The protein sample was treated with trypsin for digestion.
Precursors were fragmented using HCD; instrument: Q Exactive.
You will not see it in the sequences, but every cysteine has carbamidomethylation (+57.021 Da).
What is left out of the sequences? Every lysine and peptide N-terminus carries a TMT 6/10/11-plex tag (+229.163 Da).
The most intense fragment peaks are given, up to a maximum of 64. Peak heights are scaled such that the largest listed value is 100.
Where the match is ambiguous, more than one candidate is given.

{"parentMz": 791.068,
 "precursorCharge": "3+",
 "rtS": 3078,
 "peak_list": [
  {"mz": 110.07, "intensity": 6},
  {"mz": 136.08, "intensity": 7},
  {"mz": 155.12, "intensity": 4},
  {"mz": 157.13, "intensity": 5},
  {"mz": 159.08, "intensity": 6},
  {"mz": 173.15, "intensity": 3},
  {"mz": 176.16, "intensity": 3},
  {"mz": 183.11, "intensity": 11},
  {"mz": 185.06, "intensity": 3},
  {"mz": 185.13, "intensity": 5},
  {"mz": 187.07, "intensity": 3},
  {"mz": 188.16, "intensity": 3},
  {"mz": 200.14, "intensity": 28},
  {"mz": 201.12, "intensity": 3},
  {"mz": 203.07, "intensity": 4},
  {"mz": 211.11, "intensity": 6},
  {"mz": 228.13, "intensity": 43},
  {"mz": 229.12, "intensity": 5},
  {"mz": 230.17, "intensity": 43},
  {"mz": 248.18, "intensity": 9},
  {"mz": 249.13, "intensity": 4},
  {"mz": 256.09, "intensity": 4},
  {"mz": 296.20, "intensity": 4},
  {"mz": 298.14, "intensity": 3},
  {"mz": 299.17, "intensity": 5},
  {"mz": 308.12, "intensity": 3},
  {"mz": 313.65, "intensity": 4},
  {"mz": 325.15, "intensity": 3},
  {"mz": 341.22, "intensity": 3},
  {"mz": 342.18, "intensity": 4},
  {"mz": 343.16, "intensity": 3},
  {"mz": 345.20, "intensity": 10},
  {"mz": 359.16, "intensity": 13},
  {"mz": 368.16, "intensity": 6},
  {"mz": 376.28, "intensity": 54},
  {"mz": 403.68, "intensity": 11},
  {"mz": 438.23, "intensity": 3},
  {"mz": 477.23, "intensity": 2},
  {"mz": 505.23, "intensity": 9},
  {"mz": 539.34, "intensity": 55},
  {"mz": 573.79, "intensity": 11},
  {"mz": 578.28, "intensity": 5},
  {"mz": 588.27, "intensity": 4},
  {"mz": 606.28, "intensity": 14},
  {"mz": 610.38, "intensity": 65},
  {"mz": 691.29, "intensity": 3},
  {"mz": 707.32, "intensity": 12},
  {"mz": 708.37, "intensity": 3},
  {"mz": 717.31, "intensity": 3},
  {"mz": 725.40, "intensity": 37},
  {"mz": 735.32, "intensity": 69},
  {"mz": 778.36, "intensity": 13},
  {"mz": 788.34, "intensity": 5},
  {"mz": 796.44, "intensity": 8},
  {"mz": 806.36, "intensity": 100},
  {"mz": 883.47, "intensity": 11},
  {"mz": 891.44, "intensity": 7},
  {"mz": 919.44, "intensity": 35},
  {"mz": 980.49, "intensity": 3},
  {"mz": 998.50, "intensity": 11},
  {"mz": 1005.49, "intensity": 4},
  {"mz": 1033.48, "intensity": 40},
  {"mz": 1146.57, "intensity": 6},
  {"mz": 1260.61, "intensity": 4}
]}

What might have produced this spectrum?
DCTEALNLNIDSAN[Deamidated]AYK, secure, 99%

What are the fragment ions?
imm. Y	136.08
internal-AL-CO	157.13
internal-SA	159.08
internal-DS-H2O	185.06
internal-AL	185.13
internal-AN[Deamidated]	187.07
internal-LN-CO	200.14
internal-ID-CO	201.12
internal-DS	203.07
internal-LN	228.13
internal-ID	229.12
intact tag	230.17
internal-ALN	299.17
internal-LNL	341.22
internal-NLN	342.18
internal-NID	343.16
b1	345.20
y1	376.28
a2	477.23
b2	505.23
y2	539.34
a3	578.28
b3-H2O	588.27
b3	606.28
y3	610.38
a4	707.32
y4-NH3	708.37
b4-H2O	717.31
y4	725.40
b4	735.32
a5	778.36
b5-H2O	788.34
y5	796.44
b5	806.36
y6	883.47
a6	891.44
b6	919.44
y7-H2O	980.49
y7	998.50
y16-NH3++	1005.49
b7	1033.48
b8	1146.57
b9	1260.61

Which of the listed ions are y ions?
y1, y2, y3, y4, y5, y6 and y7.

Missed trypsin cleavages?
None were missed.